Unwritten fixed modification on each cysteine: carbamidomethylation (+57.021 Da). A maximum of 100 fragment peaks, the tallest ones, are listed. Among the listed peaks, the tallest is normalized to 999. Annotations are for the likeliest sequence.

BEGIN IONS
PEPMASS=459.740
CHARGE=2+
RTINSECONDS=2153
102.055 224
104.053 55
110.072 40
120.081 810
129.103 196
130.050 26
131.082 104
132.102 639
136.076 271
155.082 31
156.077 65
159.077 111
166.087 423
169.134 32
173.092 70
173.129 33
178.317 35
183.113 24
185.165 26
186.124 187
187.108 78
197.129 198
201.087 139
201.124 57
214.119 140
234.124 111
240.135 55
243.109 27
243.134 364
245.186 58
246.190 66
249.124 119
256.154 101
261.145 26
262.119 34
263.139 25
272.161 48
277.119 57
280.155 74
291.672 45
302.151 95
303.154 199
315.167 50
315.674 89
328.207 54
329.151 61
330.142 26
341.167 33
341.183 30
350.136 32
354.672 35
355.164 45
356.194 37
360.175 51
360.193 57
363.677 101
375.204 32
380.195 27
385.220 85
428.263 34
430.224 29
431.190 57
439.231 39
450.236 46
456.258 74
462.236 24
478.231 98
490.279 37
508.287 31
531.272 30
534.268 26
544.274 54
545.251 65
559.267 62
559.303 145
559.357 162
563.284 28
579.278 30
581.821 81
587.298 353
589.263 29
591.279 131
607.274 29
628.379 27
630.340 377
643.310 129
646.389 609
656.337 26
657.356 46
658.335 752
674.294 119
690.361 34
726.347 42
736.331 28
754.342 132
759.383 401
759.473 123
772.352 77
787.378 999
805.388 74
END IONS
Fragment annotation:
mz,ion
787.378,b7
658.335,b6
132.102,y1
759.383,a7
630.340,a6
243.134,y2-H2O
587.298,b5
102.055,imm E
559.303,a5
385.220,b3
805.388,y7
456.258,b4
201.124,a2
104.053,imm M
439.231,b4-NH3
690.361,y6
428.263,a4
430.224,internal-RAMA
261.145,y2
Top hit: LDRAMAEL, probability 99%
Modifications: none
Elemental formula: C38H67N11O13S
Monoisotopic mass: 917.4641 Da
Intensity explained: 40%
Bond coverage: 7 of 7
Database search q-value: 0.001
Protein: Gelsolin (GSN, P06396)
Location: 773-780
Termini: one end was not made by the enzyme

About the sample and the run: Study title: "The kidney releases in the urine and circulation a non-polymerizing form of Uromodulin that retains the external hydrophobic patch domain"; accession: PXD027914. This sample is of Homo sapiens origin. Recorded for this sample: method: Orbitrap Fusion Lumos, chymotrypsin digest, EThcD. The protease here was chymotrypsin. Fragmentation used: HCD.